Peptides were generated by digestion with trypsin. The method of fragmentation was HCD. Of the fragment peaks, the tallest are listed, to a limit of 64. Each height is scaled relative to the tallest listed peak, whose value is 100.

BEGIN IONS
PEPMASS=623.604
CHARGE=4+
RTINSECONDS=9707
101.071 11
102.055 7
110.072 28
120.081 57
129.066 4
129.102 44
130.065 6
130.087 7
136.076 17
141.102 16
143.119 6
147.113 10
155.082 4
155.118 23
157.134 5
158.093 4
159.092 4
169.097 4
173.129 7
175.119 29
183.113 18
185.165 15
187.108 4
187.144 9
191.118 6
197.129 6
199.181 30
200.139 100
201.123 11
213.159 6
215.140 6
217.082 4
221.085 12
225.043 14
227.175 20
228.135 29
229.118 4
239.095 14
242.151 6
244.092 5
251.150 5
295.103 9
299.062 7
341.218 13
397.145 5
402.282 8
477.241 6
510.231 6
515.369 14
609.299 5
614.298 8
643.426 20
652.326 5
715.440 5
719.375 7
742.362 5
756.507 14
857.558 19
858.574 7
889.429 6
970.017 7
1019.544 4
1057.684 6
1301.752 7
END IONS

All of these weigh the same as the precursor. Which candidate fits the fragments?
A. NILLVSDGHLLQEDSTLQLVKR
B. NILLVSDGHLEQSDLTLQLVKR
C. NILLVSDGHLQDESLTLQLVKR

Which one? C, NILLVSDGHLQDESLTLQLVKR.

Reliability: 0.99
Ion assignments: 101.071 = Imm-Q, 102.055 = Imm-E, 110.072 = Imm-H, 158.093 = y1-NH3, 175.119 = y1, 200.139 = a2, 228.135 = b2, 341.218 = b3, 397.145 = internal SDGH, 402.282 = y3, 515.369 = y4, 643.426 = y5, 756.507 = y6, 857.558 = y7, 970.017 = y17++, 1019.544 = y18++, 1057.684 = y9, 1301.752 = y11
Looks chimeric with: NIQDTSDLDAIAKDVFQHSQSR, charge 4, m/z 622.81; its peaks: 477.241 = y4, 614.298 = y5, 742.362 = y6, 889.429 = y7